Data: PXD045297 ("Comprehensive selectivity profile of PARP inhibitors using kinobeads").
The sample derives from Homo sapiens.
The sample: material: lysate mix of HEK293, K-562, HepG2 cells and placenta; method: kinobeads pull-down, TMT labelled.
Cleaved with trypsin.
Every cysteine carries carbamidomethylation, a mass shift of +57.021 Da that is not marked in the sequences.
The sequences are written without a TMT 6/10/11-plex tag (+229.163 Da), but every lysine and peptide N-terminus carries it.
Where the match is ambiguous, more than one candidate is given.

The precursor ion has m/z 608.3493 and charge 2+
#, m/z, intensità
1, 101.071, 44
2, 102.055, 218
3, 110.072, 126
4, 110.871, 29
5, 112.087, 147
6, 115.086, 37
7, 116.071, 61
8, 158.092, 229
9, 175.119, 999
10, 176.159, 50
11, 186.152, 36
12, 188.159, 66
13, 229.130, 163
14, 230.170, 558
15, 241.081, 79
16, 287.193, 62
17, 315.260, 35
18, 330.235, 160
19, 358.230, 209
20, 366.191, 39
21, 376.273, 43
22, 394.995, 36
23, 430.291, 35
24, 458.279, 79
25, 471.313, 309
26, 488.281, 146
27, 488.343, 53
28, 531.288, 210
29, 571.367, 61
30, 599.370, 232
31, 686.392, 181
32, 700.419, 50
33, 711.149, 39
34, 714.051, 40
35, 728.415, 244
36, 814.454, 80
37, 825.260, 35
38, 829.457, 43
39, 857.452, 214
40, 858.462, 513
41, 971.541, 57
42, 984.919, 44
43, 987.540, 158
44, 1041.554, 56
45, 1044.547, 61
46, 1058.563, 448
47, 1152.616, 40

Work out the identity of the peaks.
101.071 immonium Q | 102.055 immonium E | 112.087 immonium R-NH3 | 158.092 y1-NH3 | 175.119 y1 | 229.130 y2-NH3 | 230.170 cleaved tag | 287.193 b1 | 330.235 a2 | 358.230 b2 | 471.313 b3 | 488.281 y4 | 599.370 b4 | 700.419 a5 | 728.415 b5 | 829.457 a6 | 857.452 b6 | 858.462 y7

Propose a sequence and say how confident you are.
GALQEELAR
Estimated probability: 99%
Runners-up: none close

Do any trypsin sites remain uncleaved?
None present.

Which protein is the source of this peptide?
Serine/threonine-protein kinase pim-1 (PIM1, P11309), residues 137 to 145.

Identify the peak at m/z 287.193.
You are looking at b1 at m/z 287.193, which corresponds to the first residue (G), charge 1+.